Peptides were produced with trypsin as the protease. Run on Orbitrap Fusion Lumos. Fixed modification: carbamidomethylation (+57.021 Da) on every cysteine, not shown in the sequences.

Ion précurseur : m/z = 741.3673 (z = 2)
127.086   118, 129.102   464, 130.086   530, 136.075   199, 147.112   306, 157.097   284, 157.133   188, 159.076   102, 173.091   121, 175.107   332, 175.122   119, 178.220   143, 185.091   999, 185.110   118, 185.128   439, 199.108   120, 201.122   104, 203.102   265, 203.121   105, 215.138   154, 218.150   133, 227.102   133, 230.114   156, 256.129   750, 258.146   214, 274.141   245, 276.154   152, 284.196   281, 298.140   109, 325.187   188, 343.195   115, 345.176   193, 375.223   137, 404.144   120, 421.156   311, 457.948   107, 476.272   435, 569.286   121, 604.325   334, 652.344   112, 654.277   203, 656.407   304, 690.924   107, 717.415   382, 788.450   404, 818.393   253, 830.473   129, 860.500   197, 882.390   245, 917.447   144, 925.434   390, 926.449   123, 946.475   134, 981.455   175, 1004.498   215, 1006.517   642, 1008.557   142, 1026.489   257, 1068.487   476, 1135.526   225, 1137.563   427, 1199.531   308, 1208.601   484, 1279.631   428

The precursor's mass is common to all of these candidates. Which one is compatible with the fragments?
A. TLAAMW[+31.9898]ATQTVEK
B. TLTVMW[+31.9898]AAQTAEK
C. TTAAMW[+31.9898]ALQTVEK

C: TTAAMW[+31.9898]ALQTVEK. For the b and y ions, the match counts are 6 for A, 4 for B and 15 for C.

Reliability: highly likely, 90%
Peak annotations: y_1+ (147.11); y_2+ (276.15); y_3+ (375.22); y_4+ (476.27); y_5+ (604.33); y_6+ (717.42); y_7+ (788.45); y_8+ (1006.52); y_9+ (1137.56); y_9++ (569.29); y_10+ (1208.60); y_11+ (1279.63); b_2+ (203.10); b_3+ (274.14); b_4+ (345.18); y_1-H2O+ (129.10); y_1-NH3+ (130.09); y_2-H2O+ (258.15); b_2-H2O+ (185.09); b_3-H2O+ (256.13); a_2+ (175.11); AL-CO internal (157.13); TA internal (173.09); AL internal (185.13); TV internal (201.12); QT internal (230.11); LQT-H2O internal (325.19); LQT internal (343.20); AMW[+31.9898] internal (421.16)